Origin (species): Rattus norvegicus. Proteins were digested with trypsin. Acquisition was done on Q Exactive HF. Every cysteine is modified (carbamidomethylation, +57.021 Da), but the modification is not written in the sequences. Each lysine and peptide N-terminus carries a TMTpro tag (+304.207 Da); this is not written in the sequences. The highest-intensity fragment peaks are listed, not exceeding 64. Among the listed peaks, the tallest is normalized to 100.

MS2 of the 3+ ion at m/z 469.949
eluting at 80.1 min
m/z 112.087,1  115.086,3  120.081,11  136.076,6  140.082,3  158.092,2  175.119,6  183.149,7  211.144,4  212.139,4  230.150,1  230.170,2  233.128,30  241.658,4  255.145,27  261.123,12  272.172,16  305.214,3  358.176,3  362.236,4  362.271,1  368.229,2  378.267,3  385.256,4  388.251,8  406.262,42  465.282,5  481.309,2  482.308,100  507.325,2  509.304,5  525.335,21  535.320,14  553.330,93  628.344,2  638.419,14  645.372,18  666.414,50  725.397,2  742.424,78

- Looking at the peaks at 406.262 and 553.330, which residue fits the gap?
  The spacing of 147.068 matches phenylalanine (F), whose residue mass is 147.068.

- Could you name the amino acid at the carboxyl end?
  Arginine, written R.

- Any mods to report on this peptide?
  Nope.

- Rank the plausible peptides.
    TFIPYPLPR	secure

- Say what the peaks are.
  175.119 y1 | 272.172 y2 | 385.256 y3 | 482.308 y4 | 241.658 y4^2+ | 645.372 y5 | 742.424 y6 | 406.262 b1 | 553.330 b2 | 666.414 b3 | 158.092 y1-NH3 | 255.145 y2-NH3 | 368.229 y3-NH3 | 465.282 y4-NH3 | 628.344 y5-NH3 | 725.397 y6-NH3 | 535.320 b2-H2O | 378.267 a1 | 525.335 a2 | 638.419 a3 | 183.149 IP-CO internal | 211.144 IP internal | 233.128 PY-CO internal | 261.123 PY internal | 358.176 PYP internal | 112.087 immonium R-NH3 | 120.081 immonium F | 136.076 immonium Y | 305.214 cleaved tag